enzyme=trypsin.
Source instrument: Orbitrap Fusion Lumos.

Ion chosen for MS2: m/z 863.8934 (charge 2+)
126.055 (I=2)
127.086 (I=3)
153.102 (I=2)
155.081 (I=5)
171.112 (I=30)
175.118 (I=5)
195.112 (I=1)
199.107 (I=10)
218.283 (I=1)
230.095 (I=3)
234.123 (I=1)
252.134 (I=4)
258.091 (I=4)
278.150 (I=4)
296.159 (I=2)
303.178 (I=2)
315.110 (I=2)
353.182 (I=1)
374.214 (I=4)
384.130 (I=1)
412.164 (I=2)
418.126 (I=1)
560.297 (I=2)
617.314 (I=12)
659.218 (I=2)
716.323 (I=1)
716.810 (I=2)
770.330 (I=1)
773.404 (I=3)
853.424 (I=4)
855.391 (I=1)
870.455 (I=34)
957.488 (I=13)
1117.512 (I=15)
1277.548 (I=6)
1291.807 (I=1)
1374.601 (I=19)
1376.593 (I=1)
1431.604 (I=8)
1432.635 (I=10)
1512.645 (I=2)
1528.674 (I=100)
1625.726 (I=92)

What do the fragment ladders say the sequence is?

The neutral mass is 1725.772 Da for the 2+ precursor at m/z 863.8934.

Here is the y series, read from the C-terminus and starting from water plus a proton (19.018):
y1 175.118: +156.100 = R
y2 303.178: +128.060 = Q
y3 374.214: +71.036 = A
y4 560.297: +186.083 = W
y5 617.314: +57.017 = G
y ion 773.404: +156.090 = a gap that could be R, or G + V
y ion 870.455: +97.051 = P
y ion 957.488: +87.033 = S
y ion 1117.512: +160.024 = C(+57.02)
y ion 1277.548: +160.036 = C(+57.02)
y ion 1374.601: +97.053 = P
y ion 1528.674: +154.073 = a gap that could be G + P
y ion 1625.726: +97.052 = P
Intact peptide (MH+) less the final y ion: 101.05 = T

b fragments, read from the N-terminus, starting with one proton (1.007):
b2 199.107: +198.100 = a gap that could be P + T
b3 296.159: +97.052 = P
b4 353.182: +57.023 = G

Putting the steps together: TPPGPC[Carbamidomethyl]C[Carbamidomethyl]SP{156.090}GWAQR. This is not a full sequence.

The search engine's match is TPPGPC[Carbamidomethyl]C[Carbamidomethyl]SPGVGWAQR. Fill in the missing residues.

GV accounts for the 156.090 gap (calc. 156.090).
Whole peptide: calculated 1725.772 Da, measured 1725.772.

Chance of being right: 99%
Matched peaks: int PG-CO (127.09), int PG (155.08), a2+ (171.11), y1+ (175.12), int PP (195.11), b2+ (199.11), int PC[Carbamidomethyl]-CO (230.10), int PPG (252.13), int PC[Carbamidomethyl] (258.09), b3-H2O+ (278.15), b3+ (296.16), y2+ (303.18), int GPC[Carbamidomethyl] (315.11), b4+ (353.18), y3+ (374.21), int PGPC[Carbamidomethyl] (412.16), y4+ (560.30), y5+ (617.31), y7+ (773.40), y8-NH3+ (853.42), y8+ (870.46), y9+ (957.49), y10+ (1117.51), y11+ (1277.55), y12+ (1374.60), y14+ (1528.67), y15+ (1625.73)